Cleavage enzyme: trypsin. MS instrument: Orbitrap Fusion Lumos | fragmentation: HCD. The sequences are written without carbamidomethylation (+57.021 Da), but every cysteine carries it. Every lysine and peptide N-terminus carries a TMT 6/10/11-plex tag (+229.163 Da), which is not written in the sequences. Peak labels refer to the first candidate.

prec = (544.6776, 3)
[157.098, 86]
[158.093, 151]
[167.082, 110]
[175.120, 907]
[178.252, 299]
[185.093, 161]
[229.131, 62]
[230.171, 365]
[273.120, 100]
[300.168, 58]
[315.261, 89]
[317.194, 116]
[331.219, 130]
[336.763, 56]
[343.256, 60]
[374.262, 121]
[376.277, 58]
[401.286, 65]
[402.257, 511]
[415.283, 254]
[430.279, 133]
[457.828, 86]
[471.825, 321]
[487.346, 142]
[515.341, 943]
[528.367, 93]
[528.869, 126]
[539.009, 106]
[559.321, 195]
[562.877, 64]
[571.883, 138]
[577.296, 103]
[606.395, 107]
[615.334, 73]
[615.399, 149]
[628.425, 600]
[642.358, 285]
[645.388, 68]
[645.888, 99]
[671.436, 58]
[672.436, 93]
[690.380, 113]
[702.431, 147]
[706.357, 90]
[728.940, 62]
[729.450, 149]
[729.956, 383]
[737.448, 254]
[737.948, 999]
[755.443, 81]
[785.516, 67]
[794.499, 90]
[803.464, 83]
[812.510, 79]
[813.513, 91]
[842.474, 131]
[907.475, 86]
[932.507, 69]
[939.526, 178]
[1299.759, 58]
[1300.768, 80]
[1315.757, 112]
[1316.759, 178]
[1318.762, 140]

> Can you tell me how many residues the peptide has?
The peptide is 10 residues long.

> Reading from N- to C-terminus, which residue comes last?
Residue: arginine (R).

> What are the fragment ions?
158.093 (y1-NH3), 175.120 (y1), 230.171 (tag ion), 273.120 (y2-NH3), 315.261 (a1), 343.256 (b1), 415.283 (b3++), 471.825 (b4++), 528.367 (b5++), 562.877 (b6-H2O++), 571.883 (b6++), 577.296 (y5), 606.395 (b7-H2O++), 615.399 (b7++), 645.388 (y9++), 645.888 (y9++ 13C), 690.380 (y6), 729.450 (b9++), 803.464 (y7), 932.507 (y8)

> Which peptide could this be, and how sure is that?
LKEILSSLDR (prob. 99%)

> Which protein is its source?
Small ribosomal subunit protein uS4 (rpsD, B8G1Z3), residues 158 to 167.

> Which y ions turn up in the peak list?
y1, y5, y6, y7, y8 and y9.